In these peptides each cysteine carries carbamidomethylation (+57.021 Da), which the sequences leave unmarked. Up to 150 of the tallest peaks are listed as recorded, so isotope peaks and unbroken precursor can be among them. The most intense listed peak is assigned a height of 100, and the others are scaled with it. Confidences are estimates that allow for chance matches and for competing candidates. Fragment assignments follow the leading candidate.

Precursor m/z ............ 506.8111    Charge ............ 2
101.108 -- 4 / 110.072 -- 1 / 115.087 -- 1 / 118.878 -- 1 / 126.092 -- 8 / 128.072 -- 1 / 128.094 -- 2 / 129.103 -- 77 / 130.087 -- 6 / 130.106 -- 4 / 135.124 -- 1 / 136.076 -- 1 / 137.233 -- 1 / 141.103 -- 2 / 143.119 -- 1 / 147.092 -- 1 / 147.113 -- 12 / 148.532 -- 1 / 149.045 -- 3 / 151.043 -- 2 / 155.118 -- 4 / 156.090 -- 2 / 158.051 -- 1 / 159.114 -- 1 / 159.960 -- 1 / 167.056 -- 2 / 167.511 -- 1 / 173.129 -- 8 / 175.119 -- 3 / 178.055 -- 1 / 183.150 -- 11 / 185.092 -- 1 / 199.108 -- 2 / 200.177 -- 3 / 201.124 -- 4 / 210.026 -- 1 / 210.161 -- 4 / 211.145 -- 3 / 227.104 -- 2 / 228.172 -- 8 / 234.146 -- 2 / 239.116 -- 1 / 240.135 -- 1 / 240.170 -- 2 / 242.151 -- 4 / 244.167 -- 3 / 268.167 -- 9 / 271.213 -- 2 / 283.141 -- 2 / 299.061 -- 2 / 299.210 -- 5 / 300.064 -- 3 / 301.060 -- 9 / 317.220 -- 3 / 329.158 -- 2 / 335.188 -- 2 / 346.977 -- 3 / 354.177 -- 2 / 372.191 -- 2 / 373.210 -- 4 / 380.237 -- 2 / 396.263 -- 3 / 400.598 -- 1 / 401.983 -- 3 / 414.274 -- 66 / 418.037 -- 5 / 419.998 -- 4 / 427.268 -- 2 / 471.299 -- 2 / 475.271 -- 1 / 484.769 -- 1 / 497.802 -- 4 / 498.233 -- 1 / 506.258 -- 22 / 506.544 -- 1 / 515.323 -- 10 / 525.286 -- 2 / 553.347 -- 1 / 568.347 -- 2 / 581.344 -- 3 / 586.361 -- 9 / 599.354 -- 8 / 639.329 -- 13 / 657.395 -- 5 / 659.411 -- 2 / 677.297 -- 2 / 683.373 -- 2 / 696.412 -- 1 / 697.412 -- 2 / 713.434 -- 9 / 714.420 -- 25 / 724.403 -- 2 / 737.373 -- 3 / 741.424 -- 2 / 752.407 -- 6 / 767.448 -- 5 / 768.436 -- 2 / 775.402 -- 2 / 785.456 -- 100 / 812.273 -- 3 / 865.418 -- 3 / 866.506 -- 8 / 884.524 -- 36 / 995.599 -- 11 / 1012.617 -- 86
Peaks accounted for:
a(1)	101.108
imm. K(ac)-NH3	126.092
y(1)-H2O	129.103
y(1)-NH3	130.087
y(1)-H2O+i	130.106
imm. K(ac)	143.119
y(1)	147.113
internal TP	199.108
a(2)	200.177
b(2)-H2O	210.161
b(2)-NH3	211.145
b(2)	228.172
internal PK(ac)-CO	240.170
internal PK(ac)	268.167
a(3)	271.213
b(3)	299.210
y(2)	317.220
y(3)-H2O	396.263
y(3)	414.274
b(5)	427.268
precursor-H2O²⁺	497.802
y(4)	515.323
y(5)-H2O	568.347
b(7)-H2O	581.344
y(5)	586.361
b(7)	599.354
y(6)	657.395
b(8)	696.412
y(7)	714.420
y(8)-H2O	767.448
y(8)-NH3	768.436
y(8)	785.456
b(9)	866.506
y(9)	884.524
precursor	1012.617
Suggested sequence: KVAGAATPK(ac)K (90%)
Modifications: acetylation on K9; Chemical formula: C45H81N13O13; Calculated monoisotopic mass: 1011.6077 Da; Precursor mass error: -0.0 ppm; Bond coverage: 9 of 9; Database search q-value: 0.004; Protein match: Histone H1.3 (H1-3, P16402); Taxon: Homo sapiens; Residues the ladder does not order: none

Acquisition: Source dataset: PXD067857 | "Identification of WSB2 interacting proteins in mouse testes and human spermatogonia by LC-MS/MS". Species in the dataset: Homo sapiens and Mus musculus. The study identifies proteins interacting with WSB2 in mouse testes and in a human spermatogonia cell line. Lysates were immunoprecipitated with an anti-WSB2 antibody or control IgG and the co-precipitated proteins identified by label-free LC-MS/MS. Experimental condition: material: spermatogonia cell line lysate; treatment: anti-WSB2 pull-down. Protein cleavage by trypsin. MS/MS acquired on Orbitrap Fusion Lumos. The peak lists were processed by MaxQuant, which moves fragments of known charge to their 1+ m/z.